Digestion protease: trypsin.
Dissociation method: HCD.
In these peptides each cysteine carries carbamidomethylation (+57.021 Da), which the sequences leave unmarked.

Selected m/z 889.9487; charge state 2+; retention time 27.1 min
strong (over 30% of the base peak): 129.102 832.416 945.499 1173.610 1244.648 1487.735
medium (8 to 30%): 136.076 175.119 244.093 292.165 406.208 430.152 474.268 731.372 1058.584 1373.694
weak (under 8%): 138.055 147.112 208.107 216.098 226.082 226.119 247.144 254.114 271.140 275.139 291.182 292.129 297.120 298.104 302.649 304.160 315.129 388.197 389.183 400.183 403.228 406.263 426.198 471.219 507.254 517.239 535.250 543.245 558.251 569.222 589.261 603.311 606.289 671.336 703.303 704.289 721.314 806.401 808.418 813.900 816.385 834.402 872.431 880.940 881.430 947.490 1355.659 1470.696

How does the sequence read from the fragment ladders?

In neutral form, the 2+ precursor at m/z 889.9487 has a mass of 1777.883 Da.

y ladder from the C-terminus, baseline water + proton = 19.018:
y1 175.119: +156.101 = R
y2 304.160: +129.041 = E
y3 403.228: +99.068 = V
y4 474.268: +71.040 = A
y5 603.311: +129.043 = E
y6 731.372: +128.061 = Q
y7 832.416: +101.044 = T
y8 945.499: +113.083 = L/I
y9 1058.584: +113.085 = L/I
y10 1173.610: +115.026 = D
y11 1244.648: +71.038 = A
y12 1373.694: +129.046 = E
y13 1487.735: +114.041 = N
Beyond the last y ion, up to the whole peptide (MH+): 291.16 = a gap that could be K + Y

The b-ion series, read from the N-terminus, with a start of 1.007 (one proton):
b2 292.165: +291.158 = a gap that could be K + Y
b3 406.208: +114.043 = N
b4 535.250: +129.042 = E
b5 606.289: +71.039 = A
b6 721.314: +115.025 = D
b7 834.402: +113.088 = L/I
b8 947.490: +113.088 = L/I

These singly charged ions give only part of the sequence: <gap 291.158>NEADLLTQEAVER. L = Leu or Ile.

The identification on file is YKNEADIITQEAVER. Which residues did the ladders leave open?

YK weighs 291.158, for the gap of 291.158.
The peptide's calculated mass is 1777.885 Da.

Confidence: confident
Assigned peaks:
136.076: Imm-Y
175.119: y1+
216.098: internal NE-CO
226.082: internal NE-H2O
244.093: internal NE
275.139: b2-NH3+
292.165: b2+
297.120: internal NEA-H2O
304.160: y2+
315.129: internal NEA
388.197: b3-H2O+
389.183: b3-NH3+
403.228: y3+
406.208: b3+
474.268: y4+
507.254: a4+
517.239: b4-H2O+
535.250: b4+
589.261: b5-NH3+
603.311: y5+
606.289: b5+
703.303: b6-H2O+
704.289: b6-NH3+
721.314: b6+
731.372: y6+
806.401: a7+
808.418: y14++
816.385: b7-H2O+
832.416: y7+
834.402: b7+
880.940: prec-H2O++
881.430: prec-NH3++
945.499: y8+
947.490: b8+
1058.584: y9+
1173.610: y10+
1244.648: y11+
1373.694: y12+
1470.696: y13-NH3+
1487.735: y13+